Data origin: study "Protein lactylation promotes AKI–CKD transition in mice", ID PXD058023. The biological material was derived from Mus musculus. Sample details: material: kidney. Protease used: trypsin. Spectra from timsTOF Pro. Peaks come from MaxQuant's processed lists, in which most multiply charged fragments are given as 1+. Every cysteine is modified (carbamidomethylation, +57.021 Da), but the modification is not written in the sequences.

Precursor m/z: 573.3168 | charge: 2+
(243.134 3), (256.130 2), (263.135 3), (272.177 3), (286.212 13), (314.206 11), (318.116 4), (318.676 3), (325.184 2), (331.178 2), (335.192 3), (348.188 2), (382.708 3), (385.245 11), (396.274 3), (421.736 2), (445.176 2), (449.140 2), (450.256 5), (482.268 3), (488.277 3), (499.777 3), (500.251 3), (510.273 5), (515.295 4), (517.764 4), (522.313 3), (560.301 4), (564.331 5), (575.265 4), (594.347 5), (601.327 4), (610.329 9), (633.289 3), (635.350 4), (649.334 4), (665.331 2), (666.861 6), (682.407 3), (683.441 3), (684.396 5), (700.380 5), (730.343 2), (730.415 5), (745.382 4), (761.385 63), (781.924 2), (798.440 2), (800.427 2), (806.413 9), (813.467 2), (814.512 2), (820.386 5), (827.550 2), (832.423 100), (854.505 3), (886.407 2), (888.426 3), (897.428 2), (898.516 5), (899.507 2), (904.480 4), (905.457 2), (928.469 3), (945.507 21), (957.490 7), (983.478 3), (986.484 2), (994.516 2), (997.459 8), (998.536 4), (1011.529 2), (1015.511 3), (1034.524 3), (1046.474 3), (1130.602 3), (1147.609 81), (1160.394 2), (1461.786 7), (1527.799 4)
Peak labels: y7 = 761.385, y8 = 832.423, y9 = 945.507, b2 = 314.206, b3 = 385.245, b6 = 682.407, b7 = 813.467, b8 = 928.469, a2 = 286.212, APS internal = 256.130
Best hit: K[Lactyl]LAPSLMDAK
Posterior probability: 75%
Close rivals: -
Precursor neutral mass: 1144.619 Da